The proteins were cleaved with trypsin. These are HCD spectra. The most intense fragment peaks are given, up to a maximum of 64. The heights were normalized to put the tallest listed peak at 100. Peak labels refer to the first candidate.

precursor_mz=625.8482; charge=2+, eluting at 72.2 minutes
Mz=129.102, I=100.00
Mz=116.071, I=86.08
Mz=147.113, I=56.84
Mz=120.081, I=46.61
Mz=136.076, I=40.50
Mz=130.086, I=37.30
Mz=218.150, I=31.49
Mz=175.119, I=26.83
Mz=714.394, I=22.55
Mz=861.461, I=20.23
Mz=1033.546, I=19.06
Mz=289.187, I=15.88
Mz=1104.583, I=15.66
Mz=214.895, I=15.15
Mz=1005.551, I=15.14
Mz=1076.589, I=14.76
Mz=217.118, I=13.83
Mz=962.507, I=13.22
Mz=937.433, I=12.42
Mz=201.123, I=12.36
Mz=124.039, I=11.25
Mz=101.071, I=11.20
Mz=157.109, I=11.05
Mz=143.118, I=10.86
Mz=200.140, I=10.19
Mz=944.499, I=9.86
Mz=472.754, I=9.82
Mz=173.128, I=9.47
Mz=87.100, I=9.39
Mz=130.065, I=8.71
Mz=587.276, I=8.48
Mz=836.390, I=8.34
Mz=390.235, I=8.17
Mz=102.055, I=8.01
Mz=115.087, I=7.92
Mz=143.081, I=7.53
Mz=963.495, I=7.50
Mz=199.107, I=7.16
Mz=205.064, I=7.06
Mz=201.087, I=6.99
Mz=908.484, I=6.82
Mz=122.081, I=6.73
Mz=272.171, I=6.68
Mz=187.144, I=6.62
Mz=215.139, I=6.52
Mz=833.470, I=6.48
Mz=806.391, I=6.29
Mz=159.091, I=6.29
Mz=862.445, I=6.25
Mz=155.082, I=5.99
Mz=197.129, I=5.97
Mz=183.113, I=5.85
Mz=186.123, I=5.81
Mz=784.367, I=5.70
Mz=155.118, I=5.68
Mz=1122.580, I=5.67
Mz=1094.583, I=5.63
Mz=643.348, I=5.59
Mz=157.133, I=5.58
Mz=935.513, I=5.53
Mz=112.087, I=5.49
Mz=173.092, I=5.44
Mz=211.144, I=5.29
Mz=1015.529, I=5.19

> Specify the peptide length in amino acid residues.
Its length is 11 residues.

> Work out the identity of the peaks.
immonium E = 102.055 | immonium R-NH3 = 112.087 | immonium F = 120.081 | y1-H2O = 129.102 | y1-NH3 = 130.086 | y1 = 147.113 | y2-H2O = 200.140 | y2-NH3 = 201.123 | y2 = 218.150 | y3 = 289.187 | y4 = 390.235 | b8-H2O++ = 472.754 | b6 = 714.394 | a7 = 833.470 | b7 = 861.461 | b8-H2O = 944.499 | b8 = 962.507 | a9 = 1005.551 | b9-H2O = 1015.529 | b9 = 1033.546 | a10 = 1076.589 | y10 = 1094.583 | b10 = 1104.583

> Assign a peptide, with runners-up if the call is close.
RPLEFAFTAAK - 0.99

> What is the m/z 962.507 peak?
Identity of m/z 962.507: b8 - the first 8 residues (RPLEFAFT), charge 1+.

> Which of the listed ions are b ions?
b6, b7, b8, b9 and b10.

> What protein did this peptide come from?
3-isopropylmalate dehydrogenase (PANT1444_LOCUS9131, A0A7S0EIB8, Phaeocystis antarctica), residues 208 to 218.

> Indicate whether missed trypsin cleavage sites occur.
There are none.